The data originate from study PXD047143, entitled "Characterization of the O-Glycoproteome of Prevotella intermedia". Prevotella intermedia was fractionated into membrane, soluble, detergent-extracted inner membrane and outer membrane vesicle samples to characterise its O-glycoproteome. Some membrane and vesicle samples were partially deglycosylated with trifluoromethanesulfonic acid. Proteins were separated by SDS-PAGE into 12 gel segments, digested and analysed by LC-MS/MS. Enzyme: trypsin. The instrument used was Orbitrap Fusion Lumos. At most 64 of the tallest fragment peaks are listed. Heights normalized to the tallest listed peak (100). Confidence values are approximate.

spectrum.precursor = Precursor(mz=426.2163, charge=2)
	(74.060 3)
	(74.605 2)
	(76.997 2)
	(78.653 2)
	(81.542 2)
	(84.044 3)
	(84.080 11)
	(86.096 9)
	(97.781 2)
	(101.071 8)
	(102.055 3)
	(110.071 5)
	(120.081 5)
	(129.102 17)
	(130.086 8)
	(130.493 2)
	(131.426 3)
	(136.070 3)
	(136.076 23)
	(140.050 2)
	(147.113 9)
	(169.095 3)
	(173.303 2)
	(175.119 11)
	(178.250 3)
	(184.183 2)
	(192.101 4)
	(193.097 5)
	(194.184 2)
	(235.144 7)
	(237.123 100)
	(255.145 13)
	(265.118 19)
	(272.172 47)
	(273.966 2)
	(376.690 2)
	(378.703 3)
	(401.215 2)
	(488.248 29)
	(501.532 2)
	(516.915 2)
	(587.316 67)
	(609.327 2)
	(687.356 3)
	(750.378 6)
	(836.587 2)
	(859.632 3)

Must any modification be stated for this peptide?
No, none to report.

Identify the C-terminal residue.
Arginine [R].

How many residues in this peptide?
It has 7 residues.

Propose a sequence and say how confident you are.
TYVSEPR (confidence 99%)

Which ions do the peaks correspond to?
175.119 = y1, 272.172 = y2, 401.215 = y3, 488.248 = y4, 587.316 = y5, 750.378 = y6, 265.118 = b2, 255.145 = y2-NH3, 74.060 = a1, 237.123 = a2, 84.044 = immonium E-H2O, 102.055 = immonium E, 136.076 = immonium Y

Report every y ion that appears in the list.
y1, y2, y3, y4, y5 and y6.

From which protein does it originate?
Ancillary SecYEG translocon subunit/Cell division coordinator CpoB TPR domain-containing protein (CTI18_12565, A0A2A6EKK3), residues 47 to 53 (not unique: other genes encoding it, 8).

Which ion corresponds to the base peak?
The peak at m/z 237.123 is assigned to a2, which represents the first 2 residues (TY), charge 1+, minus CO.

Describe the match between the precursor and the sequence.
The m/z calculates to 426.2165, so the error is -0.5 ppm.